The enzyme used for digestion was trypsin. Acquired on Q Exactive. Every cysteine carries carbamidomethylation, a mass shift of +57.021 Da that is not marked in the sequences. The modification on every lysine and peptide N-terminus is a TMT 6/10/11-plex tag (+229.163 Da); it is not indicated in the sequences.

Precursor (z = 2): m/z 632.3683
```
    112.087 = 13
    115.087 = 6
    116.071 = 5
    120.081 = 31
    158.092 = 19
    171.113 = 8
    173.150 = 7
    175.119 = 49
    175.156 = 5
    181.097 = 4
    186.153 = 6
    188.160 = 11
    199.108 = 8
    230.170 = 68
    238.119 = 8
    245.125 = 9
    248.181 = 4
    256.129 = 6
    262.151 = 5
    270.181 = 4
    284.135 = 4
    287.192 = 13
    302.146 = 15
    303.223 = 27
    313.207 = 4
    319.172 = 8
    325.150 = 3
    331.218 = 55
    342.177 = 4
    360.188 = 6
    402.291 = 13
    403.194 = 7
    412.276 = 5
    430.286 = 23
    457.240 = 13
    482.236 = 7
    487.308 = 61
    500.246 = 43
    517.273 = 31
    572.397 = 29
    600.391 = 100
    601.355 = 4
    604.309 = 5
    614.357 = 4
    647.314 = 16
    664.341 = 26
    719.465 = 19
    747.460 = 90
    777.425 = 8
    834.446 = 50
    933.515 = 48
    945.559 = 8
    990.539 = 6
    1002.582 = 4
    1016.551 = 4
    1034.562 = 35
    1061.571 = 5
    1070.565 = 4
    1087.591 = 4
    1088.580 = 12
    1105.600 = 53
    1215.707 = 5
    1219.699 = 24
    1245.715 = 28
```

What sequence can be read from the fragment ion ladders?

The precursor at m/z 632.3683 with charge 2+ has a neutral mass of 1262.722 Da.

y series from the C-terminal end, starting value H2O + H+ (19.018):
y1 175.119: +156.101 = R
y2 262.151: +87.032 = S
y3 319.172: +57.021 = G
y5 517.273: +198.101 = a mass that would fit P + T
y6 664.341: +147.068 = F
y7 777.425: +113.084 = L/I
y8 834.446: +57.021 = G
y9 933.515: +99.069 = V
MH+ exceeds the last y ion by 330.21, corresponding to T with the terminal +229.16

The b series is read from the N-terminus and starts from a proton (1.007):
b1 331.218: +330.211 = T with the terminal +229.16
b2 430.286: +99.068 = V
b3 487.308: +57.022 = G
b4 600.391: +113.083 = L/I
b5 747.460: +147.069 = F
b7 945.559: +198.099 = a mass that would fit P + T
b8 1002.582: +57.023 = G
How far from the last b ion to MH+ minus water? 243.14 = a mass that would fit R + S

Combined: TVGLF(198.099 Da)GSR. These steps give only the mass of each gap. Mass does not tell L from I, so L stands for either.

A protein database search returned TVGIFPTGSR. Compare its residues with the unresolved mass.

198.099 = PT (calculated 198.100)
Its calculated mass is 1262.719 Da, and the precursor gives 1262.722.

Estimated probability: 0.99
Peak assignments: 175.119 = y1 +R; 262.151 = y2 +S; 319.172 = y3 +G; 517.273 = y5 +PT; 664.341 = y6 +F; 777.425 = y7 +I; 834.446 = y8 +G; 933.515 = y9 +V; 331.218 = b1 +T; 430.286 = b2 +V; 487.308 = b3 +G; 600.391 = b4 +I; 747.460 = b5 +F; 945.559 = b7 +PT; 1002.582 = b8 +G; 158.092 = y1-NH3; 245.125 = y2-NH3; 302.146 = y3-NH3; 403.194 = y4-NH3; 500.246 = y5-NH3; 647.314 = y6-NH3; 412.276 = b2-H2O; 303.223 = a1; 402.291 = a2; 572.397 = a4; 719.465 = a5; 171.113 = int GI; 181.097 = int PT-H2O; 199.108 = int PT; 238.119 = int PTG-H2O; 256.129 = int PTG; 270.181 = int VGI; 112.087 = Imm-R-NH3; 120.081 = Imm-F; 230.170 = cleaved tag